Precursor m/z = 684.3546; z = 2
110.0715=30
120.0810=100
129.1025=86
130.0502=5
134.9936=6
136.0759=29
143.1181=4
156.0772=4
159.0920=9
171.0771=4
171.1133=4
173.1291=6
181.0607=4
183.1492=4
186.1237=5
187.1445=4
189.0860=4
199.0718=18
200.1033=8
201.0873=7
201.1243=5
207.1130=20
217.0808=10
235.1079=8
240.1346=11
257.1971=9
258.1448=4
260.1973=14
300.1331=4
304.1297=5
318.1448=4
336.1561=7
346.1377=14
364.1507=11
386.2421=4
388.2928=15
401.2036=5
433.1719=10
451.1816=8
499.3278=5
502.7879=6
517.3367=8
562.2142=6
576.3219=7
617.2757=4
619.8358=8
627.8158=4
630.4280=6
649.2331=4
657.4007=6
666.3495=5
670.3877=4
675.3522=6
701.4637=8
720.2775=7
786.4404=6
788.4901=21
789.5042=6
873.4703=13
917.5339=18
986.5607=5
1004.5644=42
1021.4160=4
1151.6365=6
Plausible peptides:
#1 (ac)-SSFSESALEKKL (99%)
Formula: C60H98N14O22; Calculated monoisotopic mass: 1366.6980 Da; Mass error: -2.5 ppm; Backbone bonds with an ion: 10 of 11; Protein: Regulation of nuclear pre-mRNA domain-containing protein 1B (RPRD1B, Q9NQG5); Protein positions: 2-13; Observed mass: 1366.695 Da; Residues whose order the peaks leave open: K11-L12
Assigned peaks:
y2	260.20
y3	388.29
y4	517.34
y5	630.43
y6	701.46
y7	788.49
y8	917.53
y9	1004.56
y9 2+	502.79
y10	1151.64
y10 2+	576.32
y11 2+	619.84
b1	130.05
b2	217.08
b3	364.15
b4	451.18
y4-H2O	499.33
y9-H2O	986.56
b2-H2O	199.07
b3-H2O	346.14
b4-H2O	433.17
b5-H2O	562.21
b7-H2O	720.28
a2	189.09
a3	336.16
precursor-H2O 2+	675.35
int. SF-CO	207.11
int. SF	235.11
int. EK-H2O	240.13
int. KK	257.20
int. EK	258.14
int. EKK	386.24
int. ESAL	401.20
imm. F	120.08

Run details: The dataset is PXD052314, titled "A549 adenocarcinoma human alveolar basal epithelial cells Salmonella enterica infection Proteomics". Species in the dataset: Escherichia coli and Homo sapiens. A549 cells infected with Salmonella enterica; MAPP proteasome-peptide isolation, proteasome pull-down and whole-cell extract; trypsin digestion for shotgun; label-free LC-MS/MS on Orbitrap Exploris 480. The sample: strain: A549; material: cells. Was there a digestion step? No, the peptides were measured without protease treatment. MS2 spectra: HCD, acquired on Orbitrap Exploris 480.